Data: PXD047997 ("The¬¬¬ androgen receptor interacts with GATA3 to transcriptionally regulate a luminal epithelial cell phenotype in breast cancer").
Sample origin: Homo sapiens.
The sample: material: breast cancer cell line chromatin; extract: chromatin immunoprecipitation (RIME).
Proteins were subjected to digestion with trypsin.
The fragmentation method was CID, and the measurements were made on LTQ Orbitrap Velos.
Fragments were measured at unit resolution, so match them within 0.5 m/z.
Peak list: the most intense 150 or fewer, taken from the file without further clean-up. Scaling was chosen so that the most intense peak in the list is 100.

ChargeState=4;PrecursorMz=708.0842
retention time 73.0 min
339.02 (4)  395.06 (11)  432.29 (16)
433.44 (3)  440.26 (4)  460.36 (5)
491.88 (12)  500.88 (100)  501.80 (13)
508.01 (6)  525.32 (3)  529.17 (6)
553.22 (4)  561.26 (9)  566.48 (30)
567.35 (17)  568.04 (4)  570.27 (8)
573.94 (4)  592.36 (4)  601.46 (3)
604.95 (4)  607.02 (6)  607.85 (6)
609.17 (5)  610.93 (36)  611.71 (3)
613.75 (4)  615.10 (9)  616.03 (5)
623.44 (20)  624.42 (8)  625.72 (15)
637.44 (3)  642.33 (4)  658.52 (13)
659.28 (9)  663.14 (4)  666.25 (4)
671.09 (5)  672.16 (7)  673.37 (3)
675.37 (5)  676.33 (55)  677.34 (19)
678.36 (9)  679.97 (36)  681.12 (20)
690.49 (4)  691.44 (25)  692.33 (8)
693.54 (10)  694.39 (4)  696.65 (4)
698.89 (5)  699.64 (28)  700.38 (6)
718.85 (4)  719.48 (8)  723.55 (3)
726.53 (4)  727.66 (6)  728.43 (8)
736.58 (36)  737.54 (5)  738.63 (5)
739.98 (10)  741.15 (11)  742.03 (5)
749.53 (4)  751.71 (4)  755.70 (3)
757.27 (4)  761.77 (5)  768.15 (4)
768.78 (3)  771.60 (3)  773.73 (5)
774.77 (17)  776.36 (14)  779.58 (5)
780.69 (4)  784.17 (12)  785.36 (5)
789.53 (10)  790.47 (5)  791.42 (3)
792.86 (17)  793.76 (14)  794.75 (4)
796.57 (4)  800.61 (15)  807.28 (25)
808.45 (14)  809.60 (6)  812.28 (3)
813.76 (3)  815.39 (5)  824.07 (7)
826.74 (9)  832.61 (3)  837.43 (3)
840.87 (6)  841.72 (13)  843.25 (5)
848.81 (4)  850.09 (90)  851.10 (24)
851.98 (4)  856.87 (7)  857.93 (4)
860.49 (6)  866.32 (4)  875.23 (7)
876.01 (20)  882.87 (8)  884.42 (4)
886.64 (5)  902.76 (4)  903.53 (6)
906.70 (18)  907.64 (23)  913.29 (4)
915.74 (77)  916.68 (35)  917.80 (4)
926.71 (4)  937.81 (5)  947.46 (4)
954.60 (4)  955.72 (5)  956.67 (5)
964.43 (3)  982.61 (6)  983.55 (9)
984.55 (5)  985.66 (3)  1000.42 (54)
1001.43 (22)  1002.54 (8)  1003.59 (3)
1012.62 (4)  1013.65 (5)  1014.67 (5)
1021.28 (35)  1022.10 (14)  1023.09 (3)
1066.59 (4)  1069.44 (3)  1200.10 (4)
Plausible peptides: {"FNKDQQSAFYEILNMPNLN[+0.9840]EEQR": "probable"}
Modified residues: deamidation on N19
Molecular formula: C123H185N33O42S
Calculated mass: 2828.3076 Da
Error: +0.0 ppm
Bond coverage: 8 of 22
Source protein: Immunoglobulin G-binding protein A (spa, P38507)
Stretches of unproven order: F1-F9, Y10-L13, P16-N17, E21-R23
Marked peaks: y3 (432.29) | y3 isotope (433.44) | y8^2+ (500.88) | y4 (561.26) | y9^2+ (566.48) | y10^2+ (623.44) | y5 (676.33) | y5 isotope (677.34) | y11^2+ or b11^2+ (679.97) | y12^2+ or b12^2+ (736.58) | y6 (789.53) | y6 isotope (790.47) | b13^2+ (792.86) | b14^2+ (850.09) | y14^2+ (882.87) | b15^2+ (915.74) | y8 (1000.42) | y8 isotope (1001.43) | b17^2+ (1021.28) | b9 (1066.59)